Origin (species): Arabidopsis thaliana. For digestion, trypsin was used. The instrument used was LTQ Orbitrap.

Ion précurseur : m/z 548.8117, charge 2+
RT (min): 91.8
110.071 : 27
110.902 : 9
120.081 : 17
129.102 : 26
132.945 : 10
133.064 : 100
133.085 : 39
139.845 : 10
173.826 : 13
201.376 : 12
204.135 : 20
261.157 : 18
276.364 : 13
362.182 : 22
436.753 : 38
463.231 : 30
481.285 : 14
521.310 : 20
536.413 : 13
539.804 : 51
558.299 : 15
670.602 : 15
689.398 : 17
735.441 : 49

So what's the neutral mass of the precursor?
Multiplying (m/z − 1.00728) by 2 gives a neutral mass of 1095.609 Da.

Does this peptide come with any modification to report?
Reportable modification: yes; cyclisation to pyroglutamate on the N-terminus.

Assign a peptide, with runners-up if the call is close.
[Gln->pyro-Glu]-QLHTILFGGK
Conf.: secure

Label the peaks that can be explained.
110.071 = H immonium | 120.081 = F immonium | 129.102 = y1-H2O | 204.135 = y2 | 261.157 = y3 | 362.182 = b3 | 436.753 = y8++ | 463.231 = b4 | 521.310 = y5 | 539.804 = precursor-H2O++ | 558.299 = b5-H2O | 689.398 = b6 | 735.441 = y7

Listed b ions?
b3, b4 and b6.

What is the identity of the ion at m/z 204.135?
The annotation at m/z 204.135 is y2, which stands for the last 2 residues (GK), charge 1+.

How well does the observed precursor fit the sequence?
The mass error is +1.1 ppm, as the calculated m/z is 548.8111.

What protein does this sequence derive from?
DEK domain-containing chromatin-associated protein 4 (DEK4, F4K4Y5), residues 385 to 394; the same sequence is also encoded elsewhere (other genes: 4).